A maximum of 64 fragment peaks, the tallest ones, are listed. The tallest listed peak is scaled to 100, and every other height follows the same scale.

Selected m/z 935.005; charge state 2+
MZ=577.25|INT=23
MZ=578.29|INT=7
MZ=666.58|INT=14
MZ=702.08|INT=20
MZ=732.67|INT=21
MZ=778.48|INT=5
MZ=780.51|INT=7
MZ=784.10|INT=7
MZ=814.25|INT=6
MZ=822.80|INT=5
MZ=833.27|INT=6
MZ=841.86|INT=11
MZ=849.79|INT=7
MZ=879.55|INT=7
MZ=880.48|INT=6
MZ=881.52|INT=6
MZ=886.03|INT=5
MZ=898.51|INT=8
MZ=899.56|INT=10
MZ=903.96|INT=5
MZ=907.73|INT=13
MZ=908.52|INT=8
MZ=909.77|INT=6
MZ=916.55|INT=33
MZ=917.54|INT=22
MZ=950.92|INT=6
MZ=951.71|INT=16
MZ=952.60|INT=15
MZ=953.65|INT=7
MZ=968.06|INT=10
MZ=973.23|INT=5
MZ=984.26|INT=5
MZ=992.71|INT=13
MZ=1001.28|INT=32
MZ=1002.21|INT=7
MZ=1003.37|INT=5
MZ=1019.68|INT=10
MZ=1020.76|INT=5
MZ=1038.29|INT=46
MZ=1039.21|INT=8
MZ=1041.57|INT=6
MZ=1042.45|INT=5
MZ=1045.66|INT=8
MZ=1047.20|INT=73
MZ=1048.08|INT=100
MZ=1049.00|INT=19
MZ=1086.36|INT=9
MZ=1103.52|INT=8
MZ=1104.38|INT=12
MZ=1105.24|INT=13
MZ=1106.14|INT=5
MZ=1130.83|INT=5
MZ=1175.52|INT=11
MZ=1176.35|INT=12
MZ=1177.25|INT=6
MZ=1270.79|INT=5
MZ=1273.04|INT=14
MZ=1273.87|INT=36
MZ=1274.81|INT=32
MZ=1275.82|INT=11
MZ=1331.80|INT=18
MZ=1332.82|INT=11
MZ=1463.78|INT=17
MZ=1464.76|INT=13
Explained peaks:
ion	m/z
y6	780.51
y7 +V	879.55
y8 +L	992.71
y11 +PNK	1331.80
y12^2 +A	702.08
b7-NH3	732.67
y5 or y11^2	666.58
Top hit: (pyro)-QILEAPNKLVNEVQYK, probability 90%
Molecular formula: C85H137N21O26
Taxon: Chlamydomonas reinhardtii
Residues the ladder does not order: Q1-E4, P6-K8, N11-K16

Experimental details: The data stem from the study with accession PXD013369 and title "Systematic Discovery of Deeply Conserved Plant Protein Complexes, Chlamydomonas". The sample derives from Chlamydomonas reinhardtii. Conditions of this sample: run type: fraction series; strain: UTEX 2337 (cell wall-less); material: whole cells; extract: nuclear extract (CelLytic PN kit); method: size exclusion fractionation (BioSep-SEC-s4000), Orbitrap Fusion; fraction: 34. Proteolytic enzyme: trypsin. Expect fragment mass errors of up to 0.5 m/z.